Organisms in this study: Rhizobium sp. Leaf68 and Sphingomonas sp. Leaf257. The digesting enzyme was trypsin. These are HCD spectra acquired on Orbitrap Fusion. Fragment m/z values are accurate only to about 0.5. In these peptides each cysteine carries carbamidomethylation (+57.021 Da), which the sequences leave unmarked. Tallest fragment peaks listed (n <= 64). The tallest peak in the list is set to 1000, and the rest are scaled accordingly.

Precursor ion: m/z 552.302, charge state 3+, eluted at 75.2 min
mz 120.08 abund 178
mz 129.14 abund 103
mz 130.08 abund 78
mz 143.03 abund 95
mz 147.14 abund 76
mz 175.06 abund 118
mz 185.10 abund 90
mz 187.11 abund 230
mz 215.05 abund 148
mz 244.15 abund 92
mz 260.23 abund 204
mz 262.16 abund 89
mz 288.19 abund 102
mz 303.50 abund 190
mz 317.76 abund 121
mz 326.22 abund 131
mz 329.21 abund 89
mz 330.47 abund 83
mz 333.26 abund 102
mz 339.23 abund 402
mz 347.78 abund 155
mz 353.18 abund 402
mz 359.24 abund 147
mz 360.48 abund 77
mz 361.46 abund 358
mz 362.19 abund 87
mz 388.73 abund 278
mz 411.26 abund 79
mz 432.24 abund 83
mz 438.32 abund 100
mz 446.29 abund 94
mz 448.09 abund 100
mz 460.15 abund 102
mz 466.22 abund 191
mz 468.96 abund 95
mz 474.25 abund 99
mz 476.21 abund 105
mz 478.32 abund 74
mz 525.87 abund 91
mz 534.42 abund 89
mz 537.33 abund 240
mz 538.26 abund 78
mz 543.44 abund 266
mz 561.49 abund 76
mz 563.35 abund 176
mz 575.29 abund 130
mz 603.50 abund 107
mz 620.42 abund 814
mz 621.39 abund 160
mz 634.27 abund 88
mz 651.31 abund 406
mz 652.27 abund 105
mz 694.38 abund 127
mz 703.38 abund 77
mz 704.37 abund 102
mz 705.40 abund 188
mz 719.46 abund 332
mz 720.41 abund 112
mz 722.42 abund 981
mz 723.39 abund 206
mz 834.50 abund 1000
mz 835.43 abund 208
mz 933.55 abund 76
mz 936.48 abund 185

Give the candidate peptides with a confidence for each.
SGHALANAVDVGGFVLK (prob. 99%)

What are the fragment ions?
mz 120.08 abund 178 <F immonium>
mz 129.14 abund 103 <y1-H2O>
mz 130.08 abund 78 <?>
mz 143.03 abund 95 <?>
mz 147.14 abund 76 <y1>
mz 175.06 abund 118 <?>
mz 185.10 abund 90 <?>
mz 187.11 abund 230 <?>
mz 215.05 abund 148 <?>
mz 244.15 abund 92 <?>
mz 260.23 abund 204 <y2>
mz 262.16 abund 89 <?>
mz 288.19 abund 102 <?>
mz 303.50 abund 190 <?>
mz 317.76 abund 121 <?>
mz 326.22 abund 131 <b7++>
mz 329.21 abund 89 <?>
mz 330.47 abund 83 <?>
mz 333.26 abund 102 <?>
mz 339.23 abund 402 <?>
mz 347.78 abund 155 <?>
mz 353.18 abund 402 <b4>
mz 359.24 abund 147 <y3>
mz 360.48 abund 77 <?>
mz 361.46 abund 358 <b8++>
mz 362.19 abund 87 <?>
mz 388.73 abund 278 <?>
mz 411.26 abund 79 <b9++>
mz 432.24 abund 83 <?>
mz 438.32 abund 100 <?>
mz 446.29 abund 94 <?>
mz 448.09 abund 100 <?>
mz 460.15 abund 102 <?>
mz 466.22 abund 191 <b5>
mz 468.96 abund 95 <b10++>
mz 474.25 abund 99 <?>
mz 476.21 abund 105 <?>
mz 478.32 abund 74 <?>
mz 525.87 abund 91 <?>
mz 534.42 abund 89 <?>
mz 537.33 abund 240 <b6>
mz 538.26 abund 78 <b6 isotope>
mz 543.44 abund 266 <?>
mz 561.49 abund 76 <?>
mz 563.35 abund 176 <y5>
mz 575.29 abund 130 <b13++>
mz 603.50 abund 107 <?>
mz 620.42 abund 814 <y6>
mz 621.39 abund 160 <y6 isotope>
mz 634.27 abund 88 <?>
mz 651.31 abund 406 <b7>
mz 652.27 abund 105 <b7 isotope>
mz 694.38 abund 127 <?>
mz 703.38 abund 77 <?>
mz 704.37 abund 102 <b8-H2O>
mz 705.40 abund 188 <?>
mz 719.46 abund 332 <y7>
mz 720.41 abund 112 <y7 isotope>
mz 722.42 abund 981 <b8>
mz 723.39 abund 206 <b8 isotope>
mz 834.50 abund 1000 <y8>
mz 835.43 abund 208 <y8 isotope>
mz 933.55 abund 76 <y9>
mz 936.48 abund 185 <b10>

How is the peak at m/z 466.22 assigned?
For m/z 466.22, the assignment is b5: the first 5 residues (SGHAL), charge 1+.